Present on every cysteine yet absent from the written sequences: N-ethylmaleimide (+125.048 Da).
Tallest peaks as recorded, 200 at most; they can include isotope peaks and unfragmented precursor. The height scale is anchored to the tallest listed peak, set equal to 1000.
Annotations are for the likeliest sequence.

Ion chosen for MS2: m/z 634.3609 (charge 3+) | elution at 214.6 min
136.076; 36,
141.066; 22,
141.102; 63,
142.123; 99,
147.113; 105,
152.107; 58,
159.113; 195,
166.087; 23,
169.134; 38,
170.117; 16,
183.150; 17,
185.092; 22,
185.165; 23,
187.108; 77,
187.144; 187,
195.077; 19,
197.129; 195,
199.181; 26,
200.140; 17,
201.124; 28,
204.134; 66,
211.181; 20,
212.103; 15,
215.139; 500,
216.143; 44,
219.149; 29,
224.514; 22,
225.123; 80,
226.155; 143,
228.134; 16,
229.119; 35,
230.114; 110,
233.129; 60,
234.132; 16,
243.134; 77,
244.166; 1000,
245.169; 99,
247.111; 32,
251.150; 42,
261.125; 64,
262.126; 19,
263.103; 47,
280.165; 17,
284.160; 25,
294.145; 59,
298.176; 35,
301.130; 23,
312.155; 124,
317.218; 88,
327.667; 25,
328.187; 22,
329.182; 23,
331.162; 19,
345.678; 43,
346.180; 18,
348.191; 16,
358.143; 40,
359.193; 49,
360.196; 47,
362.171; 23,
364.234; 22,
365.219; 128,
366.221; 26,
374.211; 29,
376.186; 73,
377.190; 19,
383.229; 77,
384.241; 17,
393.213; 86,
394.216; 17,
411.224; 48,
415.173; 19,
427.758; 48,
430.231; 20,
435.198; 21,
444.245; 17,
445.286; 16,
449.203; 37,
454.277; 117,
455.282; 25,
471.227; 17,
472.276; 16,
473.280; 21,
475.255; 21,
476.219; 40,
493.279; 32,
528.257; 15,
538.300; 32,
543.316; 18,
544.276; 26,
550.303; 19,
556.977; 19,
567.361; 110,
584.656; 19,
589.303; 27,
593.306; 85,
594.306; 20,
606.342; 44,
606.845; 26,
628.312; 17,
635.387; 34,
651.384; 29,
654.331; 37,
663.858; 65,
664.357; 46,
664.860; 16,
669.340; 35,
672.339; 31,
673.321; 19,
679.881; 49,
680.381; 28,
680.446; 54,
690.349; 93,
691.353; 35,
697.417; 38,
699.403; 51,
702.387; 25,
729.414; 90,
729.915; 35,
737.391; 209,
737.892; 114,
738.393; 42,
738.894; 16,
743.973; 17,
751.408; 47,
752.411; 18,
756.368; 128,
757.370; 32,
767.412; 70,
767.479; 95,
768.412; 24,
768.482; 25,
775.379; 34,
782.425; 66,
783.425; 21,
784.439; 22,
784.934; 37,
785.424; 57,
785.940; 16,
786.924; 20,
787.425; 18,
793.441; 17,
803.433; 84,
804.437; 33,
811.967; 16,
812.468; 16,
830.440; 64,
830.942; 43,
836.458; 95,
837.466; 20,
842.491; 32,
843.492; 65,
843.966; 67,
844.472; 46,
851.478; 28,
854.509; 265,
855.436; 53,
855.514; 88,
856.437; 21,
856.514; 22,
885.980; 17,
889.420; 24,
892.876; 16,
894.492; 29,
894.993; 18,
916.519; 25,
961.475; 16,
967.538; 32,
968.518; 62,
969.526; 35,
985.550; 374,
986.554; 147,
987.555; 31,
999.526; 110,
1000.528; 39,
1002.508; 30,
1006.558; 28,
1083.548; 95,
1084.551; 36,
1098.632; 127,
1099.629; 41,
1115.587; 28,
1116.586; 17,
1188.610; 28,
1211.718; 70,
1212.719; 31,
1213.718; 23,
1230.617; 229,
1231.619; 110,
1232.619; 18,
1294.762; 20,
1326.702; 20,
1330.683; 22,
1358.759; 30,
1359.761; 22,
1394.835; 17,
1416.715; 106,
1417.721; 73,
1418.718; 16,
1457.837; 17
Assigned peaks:
ion	m/z
y1 +K	147.113
y2 +G	204.134
y3 +L	317.218
y3 2+	159.113
y4 +H	454.277
y5 +L	567.361
y6 +I	680.446
y7 +S	767.479
y7 2+	384.241
y8 +S	854.509
y8 2+	427.758
y9 +M	985.550
y9 2+	493.279
y10 +I	1098.632
y11 +L	1211.718
y12 +M[Oxidation]	1358.759
y12 2+	679.881
y13 2+ +V	729.414
y14 2+ +Q	793.441
y15 2+ +T	843.966
y16 2+ +T	894.492
b2 +LT	215.139
b4 +TQ	444.245
b5 +V	543.316
b6 +M[Oxidation]	690.349
b7 +L	803.433
b8 +I	916.519
y2-NH3	187.108
y9-H2O	967.538
y9-NH3	968.518
y12-CH4SO	1294.762
y13-CH4SO 2+	697.417
y14-H2O 2+	784.439
y14-NH3 2+	784.934
y15-CH4SO 2+	811.967
y16-NH3 2+	885.980
b2-H2O	197.129
b3-H2O	298.176
b6-H2O	672.339
b6-NH3	673.321
b7-H2O	785.424
a2	187.144
QV-CO internal	200.140
SI internal	201.124
TQ-H2O internal	212.103
QV internal	228.134
TQ internal	230.114
VM[Oxidation] internal	247.111
LH internal	251.150
M[Oxidation]L internal	261.125
TQV internal	329.182
TTQ internal	331.162
VM[Oxidation]L internal	360.196
ILH internal	364.234
M[Oxidation]LI internal	374.211
TTQV internal	430.231
VM[Oxidation]LI internal	473.280
TQVM[Oxidation] internal	476.219
b2 iso1	216.143
M[Oxidation]L internal iso1	262.126
y4 iso1	455.282
y12 2+ iso1	680.381
b6 iso1	691.353
y13 2+ iso1	729.915
y7 iso1	768.482
b7 iso1	804.437
y15-CH4SO 2+ iso1	812.468
y15 2+ iso1	844.472
y8 iso1	855.514
y8 iso2	856.514
y16 2+ iso1	894.993
y9-NH3 iso1	969.526
y9 iso1	986.554
y9 iso2	987.555
y10 iso1	1099.629
y11 iso1	1212.719
y11 iso2	1213.718
y12 iso1	1359.761
Interpretation: LTTQVM[Oxidation]LIMSSILHLGK
Estimated probability: 99%
Competing matches: none
Chemical formula: C84H149N21O24S2
Precursor mass error: +4.4 ppm
Cleavages seen: 16 of 16
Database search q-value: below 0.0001
From protein: Coatomer subunit beta (betaCOP, P45437)
Location: 593-609
Precursor neutral mass: 1900.061 Da
Order taken from the database: none

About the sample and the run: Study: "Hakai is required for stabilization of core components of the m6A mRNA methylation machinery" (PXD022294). The sample was obtained from Drosophila melanogaster. Experimental condition: strain: S2R+; material: cells; genotype: control knockdown (lacZ dsRNA). The proteins had been digested by trypsin. Which instrument and fragmentation? Q Exactive Plus and HCD.